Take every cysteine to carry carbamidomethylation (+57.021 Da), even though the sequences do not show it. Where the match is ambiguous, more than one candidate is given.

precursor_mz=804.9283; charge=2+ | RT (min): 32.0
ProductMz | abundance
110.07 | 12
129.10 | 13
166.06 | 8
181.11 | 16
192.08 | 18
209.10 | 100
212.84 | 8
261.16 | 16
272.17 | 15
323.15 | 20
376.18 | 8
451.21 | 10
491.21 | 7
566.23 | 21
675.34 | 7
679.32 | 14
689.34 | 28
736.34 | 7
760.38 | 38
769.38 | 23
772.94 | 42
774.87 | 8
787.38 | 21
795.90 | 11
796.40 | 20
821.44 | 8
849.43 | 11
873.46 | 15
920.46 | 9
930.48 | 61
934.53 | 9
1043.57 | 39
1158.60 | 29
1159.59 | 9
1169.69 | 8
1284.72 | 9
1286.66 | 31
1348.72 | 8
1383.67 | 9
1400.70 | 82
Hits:
1. RHPM(ox)GLIIALDDNK (0.90)
Mods: oxidation on M4 | Precursor mass error: -2.1 ppm | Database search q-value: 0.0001 | Protein match: Sucrase-isomaltase, intestinal (si, A0AC58HWA7) | Species: Danio rerio | Neutral mass: 1607.842 Da | Order not fixed by the main ion series: R1-I7, A9-L10, N13-K14
Assigned peaks: 261.16: y2 | 376.18: y3 | 491.21: y4 | 675.34: y6 | 821.44: b7 | 934.53: b8 | 1348.72: b12 | 129.10: y1-H2O | 1169.69: b11-CH4SO | 772.94: precursor-CH4SO++ | 110.07: imm(H)
Likely also present: AHNQDLGLAGSCLPR (2+), giving 209.10: b2 | 272.17: y2 | 323.15: b3 | 451.21: b4 | 566.23: b5 | 679.32: b6 | 689.34: y6 | 736.34: b7 | 760.38: y7 | 849.43: b8 | 873.46: y8 | 920.46: b9 | 930.48: y9 | 1043.57: y10 | 1158.60: y11 | 1286.66: y12 | 1400.70: y13

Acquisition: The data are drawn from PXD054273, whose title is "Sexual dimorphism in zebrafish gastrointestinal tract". This one is from Danio rerio. The sample: material: gastrointestinal tract. The peptides come from proteins digested with trypsin. The mass spectrometer used was Q Exactive HF, with HCD as the fragmentation method.